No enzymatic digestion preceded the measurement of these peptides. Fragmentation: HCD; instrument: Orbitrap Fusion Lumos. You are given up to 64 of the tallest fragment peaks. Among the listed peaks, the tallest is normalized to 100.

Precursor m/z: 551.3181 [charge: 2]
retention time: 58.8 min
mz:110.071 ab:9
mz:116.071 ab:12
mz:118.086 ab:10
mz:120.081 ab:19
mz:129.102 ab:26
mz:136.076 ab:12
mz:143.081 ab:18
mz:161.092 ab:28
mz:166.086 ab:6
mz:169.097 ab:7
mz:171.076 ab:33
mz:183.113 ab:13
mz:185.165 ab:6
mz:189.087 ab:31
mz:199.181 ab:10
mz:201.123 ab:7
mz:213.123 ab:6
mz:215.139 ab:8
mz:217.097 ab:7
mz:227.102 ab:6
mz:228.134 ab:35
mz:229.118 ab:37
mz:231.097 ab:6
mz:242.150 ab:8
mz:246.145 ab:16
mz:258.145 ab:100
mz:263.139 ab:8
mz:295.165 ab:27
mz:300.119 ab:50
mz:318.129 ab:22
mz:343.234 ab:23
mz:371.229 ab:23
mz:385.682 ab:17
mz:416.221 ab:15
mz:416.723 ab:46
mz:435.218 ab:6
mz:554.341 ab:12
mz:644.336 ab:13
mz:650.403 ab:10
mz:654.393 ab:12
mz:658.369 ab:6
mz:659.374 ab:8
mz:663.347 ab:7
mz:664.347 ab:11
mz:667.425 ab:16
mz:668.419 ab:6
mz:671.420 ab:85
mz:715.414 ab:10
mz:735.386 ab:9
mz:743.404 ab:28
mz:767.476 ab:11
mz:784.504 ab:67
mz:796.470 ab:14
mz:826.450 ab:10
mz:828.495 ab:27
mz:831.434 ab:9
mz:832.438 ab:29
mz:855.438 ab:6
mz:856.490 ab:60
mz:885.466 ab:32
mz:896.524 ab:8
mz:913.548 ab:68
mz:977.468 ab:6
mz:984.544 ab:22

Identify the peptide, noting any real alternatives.
STEIGRVIQV - confident

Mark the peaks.
* 118.086 = y1
* 161.092 = a2
* 171.076 = b2-18
* 189.087 = b2
* 228.134 = y2-18
* 229.118 = y2-17
* 231.097 = int TE
* 242.150 = int IQ
* 246.145 = y2
* 300.119 = b3-18
* 318.129 = b3
* 644.336 = b6
* 654.393 = y6-17
* 671.420 = y6
* 715.414 = a7
* 743.404 = b7
* 767.476 = y7-17
* 784.504 = y7
* 828.495 = a8
* 856.490 = b8
* 896.524 = y8-17
* 913.548 = y8
* 984.544 = b9

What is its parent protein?
Aldehyde dehydrogenase, mitochondrial (ALDH2, P05091), residues 263 to 272.

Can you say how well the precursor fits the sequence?
By calculation the m/z is 551.3168, which means an error of +2.4 ppm.

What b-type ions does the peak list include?
b2, b3, b6, b7, b8 and b9.